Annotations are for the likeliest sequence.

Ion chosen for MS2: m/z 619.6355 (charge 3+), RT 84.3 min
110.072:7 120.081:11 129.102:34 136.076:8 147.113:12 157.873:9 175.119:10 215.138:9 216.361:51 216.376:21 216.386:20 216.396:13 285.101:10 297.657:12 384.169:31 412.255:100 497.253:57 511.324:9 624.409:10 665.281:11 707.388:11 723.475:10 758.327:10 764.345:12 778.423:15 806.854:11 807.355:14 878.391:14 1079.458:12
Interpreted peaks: H immonium (110.072) | y1-H2O (129.102) | y1 (147.113) | b2 (285.101) | b5++ (297.657) | b3 (384.169) | b4 (497.253) | y5 (665.281) | b6 (707.388) | y6 (764.345) | b7 (778.423) | y7 (878.391) | y9 (1079.458)
Best match: M(ox)HVIPLANSNVEEMEK
Confidence: 0.99
Modified residues: oxidation on M1; Mass error: +2.1 ppm; Matched intensity: 43%; Bond coverage: 10 of 15; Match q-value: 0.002

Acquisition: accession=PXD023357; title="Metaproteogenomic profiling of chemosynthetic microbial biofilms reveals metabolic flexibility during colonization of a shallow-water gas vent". Protease: trypsin.